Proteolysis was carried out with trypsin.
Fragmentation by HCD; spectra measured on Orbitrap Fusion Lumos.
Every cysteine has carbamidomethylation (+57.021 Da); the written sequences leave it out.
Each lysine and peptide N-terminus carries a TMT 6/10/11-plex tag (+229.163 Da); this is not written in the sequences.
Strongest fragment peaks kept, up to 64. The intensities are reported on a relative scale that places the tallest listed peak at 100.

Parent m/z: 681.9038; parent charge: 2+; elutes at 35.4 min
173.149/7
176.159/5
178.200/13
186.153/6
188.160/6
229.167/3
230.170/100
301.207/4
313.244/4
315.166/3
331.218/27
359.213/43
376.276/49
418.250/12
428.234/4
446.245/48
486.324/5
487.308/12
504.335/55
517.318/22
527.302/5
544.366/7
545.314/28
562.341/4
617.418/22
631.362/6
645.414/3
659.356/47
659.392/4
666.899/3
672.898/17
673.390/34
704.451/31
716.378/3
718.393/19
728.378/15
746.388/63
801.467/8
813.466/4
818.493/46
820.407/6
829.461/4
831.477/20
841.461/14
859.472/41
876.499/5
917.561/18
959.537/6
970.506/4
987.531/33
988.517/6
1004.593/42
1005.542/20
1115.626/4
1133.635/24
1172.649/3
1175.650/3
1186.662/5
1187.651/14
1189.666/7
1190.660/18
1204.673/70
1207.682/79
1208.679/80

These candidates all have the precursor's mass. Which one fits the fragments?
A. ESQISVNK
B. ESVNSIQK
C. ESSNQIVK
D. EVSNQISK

Candidate B, ESVNSIQK. b and y ion matches: 6 for A, 14 for B, 6 for C and 8 for D.

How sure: 99%
Matched peaks: 230.170 -> intact tag, 315.166 -> internal-NSI, 331.218 -> a1, 359.213 -> b1, 376.276 -> y1, 418.250 -> a2, 428.234 -> b2-H2O, 446.245 -> b2, 486.324 -> y2-H2O, 487.308 -> y2-NH3, 504.335 -> y2, 517.318 -> a3, 527.302 -> b3-H2O, 545.314 -> b3, 617.418 -> y3, 631.362 -> a4, 659.356 -> b4, 672.898 -> precursor-H2O²⁺, 673.390 -> precursor-NH3²⁺, 704.451 -> y4, 718.393 -> a5, 728.378 -> b5-H2O, 746.388 -> b5, 801.467 -> y5-NH3, 818.493 -> y5, 831.477 -> a6, 841.461 -> b6-H2O, 859.472 -> b6, 917.561 -> y6, 959.537 -> a7, 970.506 -> b7-NH3, 987.531 -> b7, 1004.593 -> y7